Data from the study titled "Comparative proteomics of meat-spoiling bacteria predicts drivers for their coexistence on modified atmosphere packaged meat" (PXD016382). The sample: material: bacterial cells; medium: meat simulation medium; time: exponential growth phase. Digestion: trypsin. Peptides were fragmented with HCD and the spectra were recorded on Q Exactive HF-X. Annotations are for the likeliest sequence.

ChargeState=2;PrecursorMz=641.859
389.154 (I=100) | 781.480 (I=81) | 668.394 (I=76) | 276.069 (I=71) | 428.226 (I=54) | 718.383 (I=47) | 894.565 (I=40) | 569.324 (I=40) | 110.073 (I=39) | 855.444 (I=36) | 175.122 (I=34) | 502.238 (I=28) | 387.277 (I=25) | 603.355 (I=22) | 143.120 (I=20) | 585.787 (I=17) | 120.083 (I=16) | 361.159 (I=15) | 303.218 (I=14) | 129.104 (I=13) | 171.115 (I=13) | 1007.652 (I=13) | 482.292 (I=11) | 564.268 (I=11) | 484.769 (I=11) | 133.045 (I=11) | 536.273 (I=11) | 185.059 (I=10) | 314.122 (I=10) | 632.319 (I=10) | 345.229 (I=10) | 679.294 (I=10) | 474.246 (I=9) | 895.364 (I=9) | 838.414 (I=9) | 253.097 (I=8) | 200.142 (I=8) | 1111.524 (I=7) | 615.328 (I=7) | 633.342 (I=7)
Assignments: {"175.122": "y1 +R", "345.229": "y3 +GI", "482.292": "y4 +H", "569.324": "y5 +S", "668.394": "y6 +V", "781.480": "y7 +I", "894.565": "y8 +L", "1007.652": "y9 +L", "276.069": "b2 +C[Carbamidomethyl]D", "389.154": "b3 +L", "502.238": "b4 +L", "615.328": "b5 +I", "133.045": "a1", "361.159": "a3", "474.246": "a4", "633.342": "precursor-NH3++", "143.120": "int(GI-CO)", "171.115": "int(GI)", "110.073": "immonium H"}
Putative peptide: C[Carbamidomethyl]DLLIVSHGIR
Confidence: 99%
PTMs: carbamidomethylation on C1
Elemental formula: C55H95N17O16S
Calculated mass: 1281.6863 Da
Matched intensity: 64%
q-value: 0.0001
From protein: Uncharacterized protein (CNY62_02905, A0A291BW23)
Residues: 849-859
Protein's organism: Brochothrix thermosphacta